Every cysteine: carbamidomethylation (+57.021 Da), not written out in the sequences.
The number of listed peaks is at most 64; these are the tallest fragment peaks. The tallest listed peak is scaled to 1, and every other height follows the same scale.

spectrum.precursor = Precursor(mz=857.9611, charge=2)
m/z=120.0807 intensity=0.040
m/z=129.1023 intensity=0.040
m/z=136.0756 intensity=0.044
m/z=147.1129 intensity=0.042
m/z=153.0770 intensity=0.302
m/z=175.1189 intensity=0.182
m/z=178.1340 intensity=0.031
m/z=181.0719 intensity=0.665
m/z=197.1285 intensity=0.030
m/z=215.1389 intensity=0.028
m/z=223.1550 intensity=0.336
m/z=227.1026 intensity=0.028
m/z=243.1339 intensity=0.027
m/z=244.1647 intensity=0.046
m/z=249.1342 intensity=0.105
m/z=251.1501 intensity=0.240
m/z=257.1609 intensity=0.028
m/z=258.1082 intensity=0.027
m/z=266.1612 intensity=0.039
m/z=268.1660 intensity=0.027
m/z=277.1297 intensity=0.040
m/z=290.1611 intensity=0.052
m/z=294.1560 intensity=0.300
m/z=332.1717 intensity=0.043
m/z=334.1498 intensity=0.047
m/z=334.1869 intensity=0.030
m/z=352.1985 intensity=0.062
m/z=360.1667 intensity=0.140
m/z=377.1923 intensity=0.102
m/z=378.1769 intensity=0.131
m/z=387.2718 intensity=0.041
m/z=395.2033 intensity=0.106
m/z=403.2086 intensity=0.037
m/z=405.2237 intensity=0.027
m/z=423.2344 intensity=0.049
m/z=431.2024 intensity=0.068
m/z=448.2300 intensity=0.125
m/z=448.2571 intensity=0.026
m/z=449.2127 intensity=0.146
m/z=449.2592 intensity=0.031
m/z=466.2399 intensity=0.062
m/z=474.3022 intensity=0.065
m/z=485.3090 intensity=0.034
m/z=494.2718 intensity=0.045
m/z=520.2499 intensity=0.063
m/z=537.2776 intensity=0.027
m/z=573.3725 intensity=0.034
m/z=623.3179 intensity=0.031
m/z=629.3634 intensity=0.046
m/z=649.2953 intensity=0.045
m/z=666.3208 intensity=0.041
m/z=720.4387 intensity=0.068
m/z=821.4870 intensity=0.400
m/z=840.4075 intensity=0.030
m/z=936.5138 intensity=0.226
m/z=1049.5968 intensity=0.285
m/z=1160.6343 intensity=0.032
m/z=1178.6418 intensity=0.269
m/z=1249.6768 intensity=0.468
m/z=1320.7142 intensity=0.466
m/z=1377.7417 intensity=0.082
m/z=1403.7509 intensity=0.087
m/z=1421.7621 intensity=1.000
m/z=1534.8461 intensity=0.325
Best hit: (carb)-HITAAEIDTFVSLVR
ID confidence: 99%
Lower-ranked matches: none in contention
PTMs: carbamylation on the N-terminus | Chemical formula: C76H123N21O24 | Monoisotopic mass: 1713.9050 Da | Species: Homo sapiens | Order not fixed by the main ion series: L13-V14
Peak assignments: y1 (175.12), y3 (387.27), y4 (474.30), y5 (573.37), y6 (720.44), y7 (821.49), y8 (936.51), y9 (1049.60), y10 (1178.64), y11 (1249.68), y12 (1320.71), y13 (1421.76), y14 (1534.85), b1 (181.07), b2 (294.16), b3 (395.20), b4 (466.24), b5 (537.28), b6 (666.32), y2-NH3 (257.16), y10-H2O (1160.63), y13-H2O (1403.75), b3-H2O (377.19), b4-H2O (448.23), a1 (153.08), a2 (266.16), IT-H2O internal (197.13), IT internal (215.14), EI internal (243.13), F immonium (120.08)

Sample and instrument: Sample source (organism): Homo sapiens. Sample details: clinical group: histologically normal; time: adult; material: CD4+ T cells; extract: basic reversed-phase peptide fractionation; method: basic reversed-phase fractionation, LTQ Orbitrap Elite; fraction: 15. Protease used: trypsin. MS/MS fragmentation: HCD.